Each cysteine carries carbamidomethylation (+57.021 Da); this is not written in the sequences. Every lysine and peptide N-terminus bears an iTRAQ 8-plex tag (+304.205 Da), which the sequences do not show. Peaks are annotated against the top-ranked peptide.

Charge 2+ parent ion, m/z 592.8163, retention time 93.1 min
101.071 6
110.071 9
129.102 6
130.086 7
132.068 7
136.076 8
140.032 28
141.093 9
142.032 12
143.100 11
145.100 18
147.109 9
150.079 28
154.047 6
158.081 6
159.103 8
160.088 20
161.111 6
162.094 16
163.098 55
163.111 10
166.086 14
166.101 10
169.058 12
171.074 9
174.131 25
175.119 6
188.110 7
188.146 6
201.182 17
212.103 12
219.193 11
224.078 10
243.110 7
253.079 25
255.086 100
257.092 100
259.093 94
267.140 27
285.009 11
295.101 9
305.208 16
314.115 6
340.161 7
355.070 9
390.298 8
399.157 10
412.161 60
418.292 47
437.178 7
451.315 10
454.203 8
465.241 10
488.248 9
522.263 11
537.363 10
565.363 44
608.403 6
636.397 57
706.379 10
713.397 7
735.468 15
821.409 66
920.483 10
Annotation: 166.086 -> y1, 465.241 -> b1, 522.263 -> b2, 706.379 -> b4, 821.409 -> b5, 920.483 -> b6
Candidate sequences:
#1 CGALDVVF [70%]
Precursor neutral mass: 1183.618 Da

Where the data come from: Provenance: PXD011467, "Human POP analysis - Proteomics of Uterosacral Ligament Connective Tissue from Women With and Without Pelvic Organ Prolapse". Sample origin: Homo sapiens. Conditions of this sample: material: uterosacral ligament connective tissue. The proteins were cleaved with trypsin. Acquired on Q Exactive.